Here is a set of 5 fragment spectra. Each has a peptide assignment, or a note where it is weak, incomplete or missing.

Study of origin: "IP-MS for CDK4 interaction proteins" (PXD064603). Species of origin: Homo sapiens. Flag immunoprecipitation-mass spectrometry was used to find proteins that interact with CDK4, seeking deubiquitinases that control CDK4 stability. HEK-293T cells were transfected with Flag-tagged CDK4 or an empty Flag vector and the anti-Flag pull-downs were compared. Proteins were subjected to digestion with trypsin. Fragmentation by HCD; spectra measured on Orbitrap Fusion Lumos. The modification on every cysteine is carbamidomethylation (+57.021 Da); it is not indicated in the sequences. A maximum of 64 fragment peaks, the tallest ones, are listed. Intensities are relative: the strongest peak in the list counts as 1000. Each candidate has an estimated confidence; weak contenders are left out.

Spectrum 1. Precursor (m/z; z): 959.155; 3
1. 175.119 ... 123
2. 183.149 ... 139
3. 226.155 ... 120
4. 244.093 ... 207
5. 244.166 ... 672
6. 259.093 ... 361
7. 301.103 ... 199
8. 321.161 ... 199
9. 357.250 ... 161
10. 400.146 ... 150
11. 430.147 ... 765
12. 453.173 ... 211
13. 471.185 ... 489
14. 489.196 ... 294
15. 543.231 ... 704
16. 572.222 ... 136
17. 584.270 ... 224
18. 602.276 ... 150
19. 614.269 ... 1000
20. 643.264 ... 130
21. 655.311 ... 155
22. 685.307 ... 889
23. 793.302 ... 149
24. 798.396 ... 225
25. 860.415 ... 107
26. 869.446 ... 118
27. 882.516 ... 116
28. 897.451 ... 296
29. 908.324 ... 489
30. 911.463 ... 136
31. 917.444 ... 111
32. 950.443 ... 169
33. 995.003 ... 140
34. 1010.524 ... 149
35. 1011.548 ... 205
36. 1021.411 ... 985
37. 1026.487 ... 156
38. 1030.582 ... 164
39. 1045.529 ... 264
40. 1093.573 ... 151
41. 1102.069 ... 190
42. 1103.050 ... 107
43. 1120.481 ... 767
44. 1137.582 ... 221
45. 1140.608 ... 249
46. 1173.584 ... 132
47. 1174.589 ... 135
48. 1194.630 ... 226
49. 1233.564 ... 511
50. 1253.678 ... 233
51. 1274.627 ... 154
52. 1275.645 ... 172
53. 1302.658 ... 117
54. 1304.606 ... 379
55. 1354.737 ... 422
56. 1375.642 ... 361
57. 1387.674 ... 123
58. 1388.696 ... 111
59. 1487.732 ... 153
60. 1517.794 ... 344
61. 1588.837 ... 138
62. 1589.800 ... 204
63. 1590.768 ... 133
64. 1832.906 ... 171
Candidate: SGTDGAIALTGVDEAYTLEEFQHLLPK, 0.99
Protein: Xaa-Pro aminopeptidase 3 (XPNPEP3, Q9NQH7)
Protein positions: 168-194
Order taken from the database: S1-A6, G11-V12, D13-E14, F21-L24, P26-K27
Fragment annotation:
1. 175.119 ... 123 [unassigned]
2. 183.149 ... 139 [unassigned]
3. 226.155 ... 120 [y2-18]
4. 244.093 ... 207 [int(DGA)]
5. 244.166 ... 672 [y2]
6. 259.093 ... 361 [unassigned]
7. 301.103 ... 199 [unassigned]
8. 321.161 ... 199 [unassigned]
9. 357.250 ... 161 [y3]
10. 400.146 ... 150 [b5-18]
11. 430.147 ... 765 [unassigned]
12. 453.173 ... 211 [unassigned]
13. 471.185 ... 489 [b6-18]
14. 489.196 ... 294 [b6]
15. 543.231 ... 704 [unassigned]
16. 572.222 ... 136 [unassigned]
17. 584.270 ... 224 [b7-18]
18. 602.276 ... 150 [b7]
19. 614.269 ... 1000 [unassigned]
20. 643.264 ... 130 [unassigned]
21. 655.311 ... 155 [b8-18]
22. 685.307 ... 889 [unassigned]
23. 793.302 ... 149 [unassigned]
24. 798.396 ... 225 [unassigned]
25. 860.415 ... 107 [unassigned]
26. 869.446 ... 118 [b10-18]
27. 882.516 ... 116 [y7]
28. 897.451 ... 296 [unassigned]
29. 908.324 ... 489 [unassigned]
30. 911.463 ... 136 [unassigned]
31. 917.444 ... 111 [unassigned]
32. 950.443 ... 169 [unassigned]
33. 995.003 ... 140 [y17^2]
34. 1010.524 ... 149 [unassigned]
35. 1011.548 ... 205 [y8]
36. 1021.411 ... 985 [unassigned]
37. 1026.487 ... 156 [unassigned]
38. 1030.582 ... 164 [unassigned]
39. 1045.529 ... 264 [y18^2]
40. 1093.573 ... 151 [y19-17^2]
41. 1102.069 ... 190 [y19^2]
42. 1103.050 ... 107 [unassigned]
43. 1120.481 ... 767 [unassigned]
44. 1137.582 ... 221 [y20^2]
45. 1140.608 ... 249 [y9]
46. 1173.584 ... 132 [unassigned]
47. 1174.589 ... 135 [unassigned]
48. 1194.630 ... 226 [unassigned]
49. 1233.564 ... 511 [unassigned]
50. 1253.678 ... 233 [y10]
51. 1274.627 ... 154 [unassigned]
52. 1275.645 ... 172 [unassigned]
53. 1302.658 ... 117 [unassigned]
54. 1304.606 ... 379 [unassigned]
55. 1354.737 ... 422 [y11]
56. 1375.642 ... 361 [unassigned]
57. 1387.674 ... 123 [unassigned]
58. 1388.696 ... 111 [unassigned]
59. 1487.732 ... 153 [unassigned]
60. 1517.794 ... 344 [y12]
61. 1588.837 ... 138 [y13]
62. 1589.800 ... 204 [unassigned]
63. 1590.768 ... 133 [unassigned]
64. 1832.906 ... 171 [y15]

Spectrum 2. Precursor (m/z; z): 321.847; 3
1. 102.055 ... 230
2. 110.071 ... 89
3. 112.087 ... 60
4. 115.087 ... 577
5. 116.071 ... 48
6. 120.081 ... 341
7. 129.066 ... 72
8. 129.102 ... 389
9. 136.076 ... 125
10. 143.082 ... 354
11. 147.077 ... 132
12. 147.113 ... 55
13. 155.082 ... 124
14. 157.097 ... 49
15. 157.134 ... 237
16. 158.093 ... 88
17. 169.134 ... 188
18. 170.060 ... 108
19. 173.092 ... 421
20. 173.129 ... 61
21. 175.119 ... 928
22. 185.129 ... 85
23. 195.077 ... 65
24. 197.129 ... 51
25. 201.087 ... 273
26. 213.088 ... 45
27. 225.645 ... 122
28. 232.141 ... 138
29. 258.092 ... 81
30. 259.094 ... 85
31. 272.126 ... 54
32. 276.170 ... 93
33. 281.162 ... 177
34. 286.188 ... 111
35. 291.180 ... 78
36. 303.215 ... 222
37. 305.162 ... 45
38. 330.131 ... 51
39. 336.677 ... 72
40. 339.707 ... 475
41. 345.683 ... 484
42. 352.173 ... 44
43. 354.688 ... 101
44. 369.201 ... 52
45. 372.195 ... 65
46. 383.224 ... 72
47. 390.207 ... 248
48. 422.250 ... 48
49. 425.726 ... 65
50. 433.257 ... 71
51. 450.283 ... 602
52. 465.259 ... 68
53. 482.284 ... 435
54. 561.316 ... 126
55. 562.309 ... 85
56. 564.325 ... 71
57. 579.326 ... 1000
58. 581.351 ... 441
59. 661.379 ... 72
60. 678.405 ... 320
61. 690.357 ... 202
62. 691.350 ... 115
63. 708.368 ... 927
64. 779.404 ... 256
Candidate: LAAEEFKR, 0.99
Protein: Citron Rho-interacting kinase (CIT, O14578)
Protein positions: 594-601
Order taken from the database: none
Fragment annotation:
1. 102.055 ... 230 [imm. E]
2. 110.071 ... 89 [unassigned]
3. 112.087 ... 60 [imm. R-17]
4. 115.087 ... 577 [int(AA-28)]
5. 116.071 ... 48 [unassigned]
6. 120.081 ... 341 [imm. F]
7. 129.066 ... 72 [unassigned]
8. 129.102 ... 389 [unassigned]
9. 136.076 ... 125 [unassigned]
10. 143.082 ... 354 [int(AA)]
11. 147.077 ... 132 [unassigned]
12. 147.113 ... 55 [unassigned]
13. 155.082 ... 124 [unassigned]
14. 157.097 ... 49 [unassigned]
15. 157.134 ... 237 [a2]
16. 158.093 ... 88 [y1-17]
17. 169.134 ... 188 [unassigned]
18. 170.060 ... 108 [unassigned]
19. 173.092 ... 421 [int(AE-28)]
20. 173.129 ... 61 [unassigned]
21. 175.119 ... 928 [y1]
22. 185.129 ... 85 [b2]
23. 195.077 ... 65 [unassigned]
24. 197.129 ... 51 [unassigned]
25. 201.087 ... 273 [int(AE)]
26. 213.088 ... 45 [unassigned]
27. 225.645 ... 122 [y3^2]
28. 232.141 ... 138 [unassigned]
29. 258.092 ... 81 [unassigned]
30. 259.094 ... 85 [int(EE)]
31. 272.126 ... 54 [int(AAE)]
32. 276.170 ... 93 [int(FK)]
33. 281.162 ... 177 [y4-18^2]
34. 286.188 ... 111 [y2-17]
35. 291.180 ... 78 [unassigned]
36. 303.215 ... 222 [y2]
37. 305.162 ... 45 [unassigned]
38. 330.131 ... 51 [int(AEE)]
39. 336.677 ... 72 [unassigned]
40. 339.707 ... 475 [unassigned]
41. 345.683 ... 484 [y5-18^2]
42. 352.173 ... 44 [unassigned]
43. 354.688 ... 101 [y5^2]
44. 369.201 ... 52 [unassigned]
45. 372.195 ... 65 [unassigned]
46. 383.224 ... 72 [unassigned]
47. 390.207 ... 248 [y6^2]
48. 422.250 ... 48 [unassigned]
49. 425.726 ... 65 [y7^2]
50. 433.257 ... 71 [y3-17]
51. 450.283 ... 602 [y3]
52. 465.259 ... 68 [unassigned]
53. 482.284 ... 435 [unassigned]
54. 561.316 ... 126 [y4-18]
55. 562.309 ... 85 [unassigned]
56. 564.325 ... 71 [unassigned]
57. 579.326 ... 1000 [y4]
58. 581.351 ... 441 [unassigned]
59. 661.379 ... 72 [unassigned]
60. 678.405 ... 320 [unassigned]
61. 690.357 ... 202 [y5-18]
62. 691.350 ... 115 [unassigned]
63. 708.368 ... 927 [y5]
64. 779.404 ... 256 [y6]

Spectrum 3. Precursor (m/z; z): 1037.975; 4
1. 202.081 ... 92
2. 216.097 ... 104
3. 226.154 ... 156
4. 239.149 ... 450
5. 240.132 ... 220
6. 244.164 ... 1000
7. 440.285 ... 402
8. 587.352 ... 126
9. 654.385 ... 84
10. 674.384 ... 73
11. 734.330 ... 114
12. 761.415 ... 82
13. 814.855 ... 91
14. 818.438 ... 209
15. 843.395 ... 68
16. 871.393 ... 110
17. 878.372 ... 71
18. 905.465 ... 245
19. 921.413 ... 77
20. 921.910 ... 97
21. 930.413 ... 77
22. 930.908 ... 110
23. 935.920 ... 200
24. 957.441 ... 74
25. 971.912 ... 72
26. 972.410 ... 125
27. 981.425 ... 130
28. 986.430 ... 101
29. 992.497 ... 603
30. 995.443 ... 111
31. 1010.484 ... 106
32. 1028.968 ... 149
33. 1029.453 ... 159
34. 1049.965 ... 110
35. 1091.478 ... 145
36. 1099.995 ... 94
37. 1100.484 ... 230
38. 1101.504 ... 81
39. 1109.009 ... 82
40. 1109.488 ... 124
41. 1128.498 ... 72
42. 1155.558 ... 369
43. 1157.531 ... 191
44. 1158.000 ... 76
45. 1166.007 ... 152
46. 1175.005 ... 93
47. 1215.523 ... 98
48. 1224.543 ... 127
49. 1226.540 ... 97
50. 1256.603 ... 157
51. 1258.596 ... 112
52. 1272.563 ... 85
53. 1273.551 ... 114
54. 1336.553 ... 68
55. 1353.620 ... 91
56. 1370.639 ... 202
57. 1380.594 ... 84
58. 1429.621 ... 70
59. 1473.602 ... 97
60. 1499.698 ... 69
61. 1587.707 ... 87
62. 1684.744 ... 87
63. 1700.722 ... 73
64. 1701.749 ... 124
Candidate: QKPATETSM(ox)NTASHSLCEQTMVNSENTYSSGSSFPVPK, 0.80; alternatively QKPATETSMNTASHSLCEQTM(ox)VNSENTYSSGSSFPVPK, 0.05
Localization is not certain.
Protein: Desmoglein-2 (DSG2, Q14126)
Protein positions: 855-892
Fragment annotation, taking the likeliest candidate:
1. 202.081 ... 92 [int(NS)]
2. 216.097 ... 104 [int(NT)]
3. 226.154 ... 156 [y2-18]
4. 239.149 ... 450 [b2-18]
5. 240.132 ... 220 [b2-17]
6. 244.164 ... 1000 [y2]
7. 440.285 ... 402 [y4]
8. 587.352 ... 126 [y5]
9. 654.385 ... 84 [unassigned]
10. 674.384 ... 73 [y6]
11. 734.330 ... 114 [unassigned]
12. 761.415 ... 82 [y7]
13. 814.855 ... 91 [unassigned]
14. 818.438 ... 209 [y8]
15. 843.395 ... 68 [unassigned]
16. 871.393 ... 110 [unassigned]
17. 878.372 ... 71 [unassigned]
18. 905.465 ... 245 [y9]
19. 921.413 ... 77 [unassigned]
20. 921.910 ... 97 [b17-18^2]
21. 930.413 ... 77 [unassigned]
22. 930.908 ... 110 [b17^2]
23. 935.920 ... 200 [unassigned]
24. 957.441 ... 74 [y18-17^2]
25. 971.912 ... 72 [unassigned]
26. 972.410 ... 125 [unassigned]
27. 981.425 ... 130 [unassigned]
28. 986.430 ... 101 [b18-18^2]
29. 992.497 ... 603 [y10]
30. 995.443 ... 111 [b18^2]
31. 1010.484 ... 106 [unassigned]
32. 1028.968 ... 149 [unassigned]
33. 1029.453 ... 159 [unassigned]
34. 1049.965 ... 110 [unassigned]
35. 1091.478 ... 145 [unassigned]
36. 1099.995 ... 94 [unassigned]
37. 1100.484 ... 230 [unassigned]
38. 1101.504 ... 81 [unassigned]
39. 1109.009 ... 82 [unassigned]
40. 1109.488 ... 124 [unassigned]
41. 1128.498 ... 72 [unassigned]
42. 1155.558 ... 369 [y11]
43. 1157.531 ... 191 [unassigned]
44. 1158.000 ... 76 [unassigned]
45. 1166.007 ... 152 [unassigned]
46. 1175.005 ... 93 [unassigned]
47. 1215.523 ... 98 [unassigned]
48. 1224.543 ... 127 [unassigned]
49. 1226.540 ... 97 [unassigned]
50. 1256.603 ... 157 [y12]
51. 1258.596 ... 112 [unassigned]
52. 1272.563 ... 85 [y23-18^2]
53. 1273.551 ... 114 [b23-17^2]
54. 1336.553 ... 68 [unassigned]
55. 1353.620 ... 91 [y13-17]
56. 1370.639 ... 202 [y13]
57. 1380.594 ... 84 [unassigned]
58. 1429.621 ... 70 [unassigned]
59. 1473.602 ... 97 [unassigned]
60. 1499.698 ... 69 [y14]
61. 1587.707 ... 87 [b15]
62. 1684.744 ... 87 [unassigned]
63. 1700.722 ... 73 [unassigned]
64. 1701.749 ... 124 [unassigned]

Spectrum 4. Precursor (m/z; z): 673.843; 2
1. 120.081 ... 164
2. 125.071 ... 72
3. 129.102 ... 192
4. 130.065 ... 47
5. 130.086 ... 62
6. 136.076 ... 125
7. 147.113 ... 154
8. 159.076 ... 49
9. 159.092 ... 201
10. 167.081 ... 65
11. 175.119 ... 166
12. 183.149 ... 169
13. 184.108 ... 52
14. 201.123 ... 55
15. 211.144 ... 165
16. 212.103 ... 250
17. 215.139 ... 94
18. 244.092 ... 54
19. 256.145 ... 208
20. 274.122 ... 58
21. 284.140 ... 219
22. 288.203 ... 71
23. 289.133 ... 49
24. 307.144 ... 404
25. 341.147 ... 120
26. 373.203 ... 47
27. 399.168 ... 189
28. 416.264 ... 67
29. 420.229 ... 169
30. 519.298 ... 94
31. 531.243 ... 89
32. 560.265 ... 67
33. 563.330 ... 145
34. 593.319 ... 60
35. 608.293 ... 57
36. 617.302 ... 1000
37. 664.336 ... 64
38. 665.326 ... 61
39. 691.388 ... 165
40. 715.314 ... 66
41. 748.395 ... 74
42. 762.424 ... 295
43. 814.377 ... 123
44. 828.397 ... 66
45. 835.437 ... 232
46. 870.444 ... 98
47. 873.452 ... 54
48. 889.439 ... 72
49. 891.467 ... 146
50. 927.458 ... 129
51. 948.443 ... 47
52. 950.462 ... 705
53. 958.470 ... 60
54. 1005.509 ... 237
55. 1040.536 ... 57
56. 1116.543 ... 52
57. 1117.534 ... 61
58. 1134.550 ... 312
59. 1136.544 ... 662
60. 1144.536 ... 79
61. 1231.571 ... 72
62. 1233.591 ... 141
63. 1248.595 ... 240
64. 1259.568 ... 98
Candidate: IPWDSTQVICK, 0.99
Protein: Podocalyxin-like protein 2 (PODXL2, Q9NZ53)
Protein positions: 371-381
Order taken from the database: T6-Q7
Fragment annotation:
1. 120.081 ... 164 [unassigned]
2. 125.071 ... 72 [unassigned]
3. 129.102 ... 192 [y1-18]
4. 130.065 ... 47 [unassigned]
5. 130.086 ... 62 [y1-17]
6. 136.076 ... 125 [unassigned]
7. 147.113 ... 154 [y1]
8. 159.076 ... 49 [unassigned]
9. 159.092 ... 201 [imm. W]
10. 167.081 ... 65 [unassigned]
11. 175.119 ... 166 [unassigned]
12. 183.149 ... 169 [a2]
13. 184.108 ... 52 [unassigned]
14. 201.123 ... 55 [unassigned]
15. 211.144 ... 165 [b2]
16. 212.103 ... 250 [unassigned]
17. 215.139 ... 94 [unassigned]
18. 244.092 ... 54 [unassigned]
19. 256.145 ... 208 [int(PW-28)]
20. 274.122 ... 58 [int(IC)]
21. 284.140 ... 219 [int(PW)]
22. 288.203 ... 71 [unassigned]
23. 289.133 ... 49 [y2-18]
24. 307.144 ... 404 [y2]
25. 341.147 ... 120 [unassigned]
26. 373.203 ... 47 [unassigned]
27. 399.168 ... 189 [int(PWD)]
28. 416.264 ... 67 [unassigned]
29. 420.229 ... 169 [y3]
30. 519.298 ... 94 [y4]
31. 531.243 ... 89 [unassigned]
32. 560.265 ... 67 [y9-17^2]
33. 563.330 ... 145 [unassigned]
34. 593.319 ... 60 [unassigned]
35. 608.293 ... 57 [y10-18^2]
36. 617.302 ... 1000 [y10^2]
37. 664.336 ... 64 [unassigned]
38. 665.326 ... 61 [prec-17^2]
39. 691.388 ... 165 [unassigned]
40. 715.314 ... 66 [unassigned]
41. 748.395 ... 74 [y6]
42. 762.424 ... 295 [unassigned]
43. 814.377 ... 123 [unassigned]
44. 828.397 ... 66 [b7]
45. 835.437 ... 232 [y7]
46. 870.444 ... 98 [unassigned]
47. 873.452 ... 54 [unassigned]
48. 889.439 ... 72 [unassigned]
49. 891.467 ... 146 [unassigned]
50. 927.458 ... 129 [b8]
51. 948.443 ... 47 [unassigned]
52. 950.462 ... 705 [y8]
53. 958.470 ... 60 [unassigned]
54. 1005.509 ... 237 [unassigned]
55. 1040.536 ... 57 [b9]
56. 1116.543 ... 52 [unassigned]
57. 1117.534 ... 61 [unassigned]
58. 1134.550 ... 312 [unassigned]
59. 1136.544 ... 662 [y9]
60. 1144.536 ... 79 [unassigned]
61. 1231.571 ... 72 [unassigned]
62. 1233.591 ... 141 [y10]
63. 1248.595 ... 240 [unassigned]
64. 1259.568 ... 98 [unassigned]

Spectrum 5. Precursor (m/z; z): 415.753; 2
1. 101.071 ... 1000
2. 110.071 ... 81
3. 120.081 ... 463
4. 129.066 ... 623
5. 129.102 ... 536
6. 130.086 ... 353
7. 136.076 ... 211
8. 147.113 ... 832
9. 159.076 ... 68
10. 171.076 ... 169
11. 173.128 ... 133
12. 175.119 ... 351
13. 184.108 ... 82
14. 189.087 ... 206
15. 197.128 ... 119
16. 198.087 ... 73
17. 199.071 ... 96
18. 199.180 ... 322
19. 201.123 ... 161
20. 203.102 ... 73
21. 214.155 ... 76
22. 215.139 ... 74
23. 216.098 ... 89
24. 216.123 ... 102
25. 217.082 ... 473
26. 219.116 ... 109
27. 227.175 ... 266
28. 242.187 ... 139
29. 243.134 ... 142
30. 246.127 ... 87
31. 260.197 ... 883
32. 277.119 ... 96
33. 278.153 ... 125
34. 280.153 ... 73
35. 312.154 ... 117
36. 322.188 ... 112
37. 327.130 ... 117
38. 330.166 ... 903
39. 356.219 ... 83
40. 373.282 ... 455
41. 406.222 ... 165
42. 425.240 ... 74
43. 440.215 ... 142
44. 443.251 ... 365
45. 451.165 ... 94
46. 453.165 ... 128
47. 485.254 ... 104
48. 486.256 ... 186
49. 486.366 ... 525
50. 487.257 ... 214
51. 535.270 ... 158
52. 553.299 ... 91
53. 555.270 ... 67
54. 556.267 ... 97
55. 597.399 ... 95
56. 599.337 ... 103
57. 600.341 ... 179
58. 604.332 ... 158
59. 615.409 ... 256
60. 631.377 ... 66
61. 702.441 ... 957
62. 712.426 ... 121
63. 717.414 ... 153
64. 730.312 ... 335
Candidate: GASEILLK, 0.50; alternatively GASEIILK, 0.50
I/L variants: identical fragment masses.
Fragment annotation, taking the likeliest candidate:
1. 101.071 ... 1000 [a2]
2. 110.071 ... 81 [unassigned]
3. 120.081 ... 463 [unassigned]
4. 129.066 ... 623 [b2]
5. 129.102 ... 536 [y1-18]
6. 130.086 ... 353 [y1-17]
7. 136.076 ... 211 [unassigned]
8. 147.113 ... 832 [y1]
9. 159.076 ... 68 [int(AS)]
10. 171.076 ... 169 [unassigned]
11. 173.128 ... 133 [unassigned]
12. 175.119 ... 351 [unassigned]
13. 184.108 ... 82 [unassigned]
14. 189.087 ... 206 [int(SE-28)]
15. 197.128 ... 119 [unassigned]
16. 198.087 ... 73 [b3-18]
17. 199.071 ... 96 [int(SE-18)]
18. 199.180 ... 322 [int(IL-28)]
19. 201.123 ... 161 [unassigned]
20. 203.102 ... 73 [unassigned]
21. 214.155 ... 76 [unassigned]
22. 215.139 ... 74 [int(EI-28)]
23. 216.098 ... 89 [b3]
24. 216.123 ... 102 [unassigned]
25. 217.082 ... 473 [int(SE)]
26. 219.116 ... 109 [unassigned]
27. 227.175 ... 266 [int(IL)]
28. 242.187 ... 139 [y2-18]
29. 243.134 ... 142 [int(EI)]
30. 246.127 ... 87 [unassigned]
31. 260.197 ... 883 [y2]
32. 277.119 ... 96 [unassigned]
33. 278.153 ... 125 [unassigned]
34. 280.153 ... 73 [unassigned]
35. 312.154 ... 117 [int(SEI-18)]
36. 322.188 ... 112 [unassigned]
37. 327.130 ... 117 [b4-18]
38. 330.166 ... 903 [int(SEI)]
39. 356.219 ... 83 [int(EIL)]
40. 373.282 ... 455 [y3]
41. 406.222 ... 165 [unassigned]
42. 425.240 ... 74 [unassigned]
43. 440.215 ... 142 [b5-18]
44. 443.251 ... 365 [int(SEIL)]
45. 451.165 ... 94 [unassigned]
46. 453.165 ... 128 [unassigned]
47. 485.254 ... 104 [unassigned]
48. 486.256 ... 186 [unassigned]
49. 486.366 ... 525 [y4]
50. 487.257 ... 214 [unassigned]
51. 535.270 ... 158 [unassigned]
52. 553.299 ... 91 [b6-18]
53. 555.270 ... 67 [unassigned]
54. 556.267 ... 97 [unassigned]
55. 597.399 ... 95 [y5-18]
56. 599.337 ... 103 [unassigned]
57. 600.341 ... 179 [unassigned]
58. 604.332 ... 158 [unassigned]
59. 615.409 ... 256 [y5]
60. 631.377 ... 66 [unassigned]
61. 702.441 ... 957 [y6]
62. 712.426 ... 121 [unassigned]
63. 717.414 ... 153 [unassigned]
64. 730.312 ... 335 [unassigned]